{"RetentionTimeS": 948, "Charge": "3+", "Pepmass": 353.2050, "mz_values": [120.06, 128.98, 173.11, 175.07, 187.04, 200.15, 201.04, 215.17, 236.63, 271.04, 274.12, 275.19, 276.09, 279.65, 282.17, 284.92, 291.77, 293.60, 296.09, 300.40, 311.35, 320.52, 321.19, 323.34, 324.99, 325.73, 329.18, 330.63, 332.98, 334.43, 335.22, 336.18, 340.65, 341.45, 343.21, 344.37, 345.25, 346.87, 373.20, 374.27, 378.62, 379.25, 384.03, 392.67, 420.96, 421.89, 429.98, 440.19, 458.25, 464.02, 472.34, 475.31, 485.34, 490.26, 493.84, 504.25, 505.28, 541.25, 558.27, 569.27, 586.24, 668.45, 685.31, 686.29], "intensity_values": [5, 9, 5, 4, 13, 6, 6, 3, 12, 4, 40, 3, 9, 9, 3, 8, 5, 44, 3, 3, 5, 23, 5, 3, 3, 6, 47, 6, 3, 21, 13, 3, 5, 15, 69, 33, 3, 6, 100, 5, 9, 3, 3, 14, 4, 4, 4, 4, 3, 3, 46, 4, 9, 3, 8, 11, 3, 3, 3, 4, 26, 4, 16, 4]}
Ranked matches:
1) AALDTNVVVR - confident
PTMs: none | Elemental formula: C45H80N14O15 | Share of listed intensity explained: 53% | Residues the ladder does not order: L3-N6
Annotated peaks: 175.07 = y_1; 187.04 = y_3^2; 236.63 = b_5^2 or y_4^2; 274.12 = y_2; 293.60 = b_6^2 or y_5^2; 343.21 = b_7^2; 373.20 = y_3; 374.27 = y_3 isotope; 392.67 = b_8^2 or y_7-18^2; 458.25 = y_8^2; 472.34 = y_4; 493.84 = y_9^2; 586.24 = b_6 or y_5; 685.31 = b_7; 686.29 = b_7 isotope

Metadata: Metaproteogenomics of a high-CO2 cold-water geyser groundwater community enriched in Gracilibacteria, sampled over a 12-day time series. Groundwater was sequentially filtered onto 0.2-µm and 0.1-µm filters; metaproteomes were measured for a time series of 0.2-µm filters, pooled size fractions and a bulk 0.1-µm filter to infer Gracilibacteria lifestyle from expressed proteins. Experimental condition: organism: groundwater microbial community; material: filtered groundwater biomass; setting: high-CO2 cold-water geyser groundwater; extract: SDS protein extract, in-gel tryptic digest. Proteins were subjected to digestion with trypsin. Tandem mass spectra were obtained on LTQ Orbitrap Elite by means of CID fragmentation. Expect fragment mass errors of up to 0.5 m/z.